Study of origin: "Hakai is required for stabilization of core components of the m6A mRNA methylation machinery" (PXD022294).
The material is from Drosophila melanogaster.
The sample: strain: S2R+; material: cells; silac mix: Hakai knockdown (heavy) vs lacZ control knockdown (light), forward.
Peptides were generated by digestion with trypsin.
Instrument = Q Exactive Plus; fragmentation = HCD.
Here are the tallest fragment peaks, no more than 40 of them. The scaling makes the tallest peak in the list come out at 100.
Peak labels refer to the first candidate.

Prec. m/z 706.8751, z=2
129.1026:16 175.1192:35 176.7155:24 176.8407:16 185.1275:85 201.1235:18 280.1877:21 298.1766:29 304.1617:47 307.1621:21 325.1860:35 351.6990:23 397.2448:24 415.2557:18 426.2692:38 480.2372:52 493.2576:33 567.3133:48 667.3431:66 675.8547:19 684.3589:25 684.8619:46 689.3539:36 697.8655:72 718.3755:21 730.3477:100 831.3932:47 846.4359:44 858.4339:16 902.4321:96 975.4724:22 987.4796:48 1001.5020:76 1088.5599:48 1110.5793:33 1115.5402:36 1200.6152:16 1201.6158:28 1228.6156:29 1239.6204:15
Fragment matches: [(185.1275, "y1 +R[Label:13C(6)15N(4)]"), (426.2692, "y3 +QI"), (718.3755, "y5 +YE"), (846.4359, "y6 +Q"), (975.4724, "y7 +E"), (1088.5599, "y8 +L"), (325.1860, "b3 +GTR[Label:13C(6)15N(4)]"), (567.3133, "b5 +LE"), (858.4339, "b7 +QY"), (987.4796, "b8 +E"), (1115.5402, "b9 +Q"), (1228.6156, "b10 +I"), (697.8655, "precursor-H2O(2+)")]
First choice: GTR[Label:13C(6)15N(4)]LEQYEQIR[Label:13C(6)15N(4)] - 99%
Mods: a heavy SILAC label on R3 and a heavy SILAC label on R11
Chemical formula: C47[13C]12H97N11[15N]8O20
Matched intensity: 36%
Backbone bonds with an ion: 8 of 10
Protein's organism: Drosophila melanogaster
Precursor neutral mass: 1411.736 Da
Order not fixed by the main ion series: G1-R3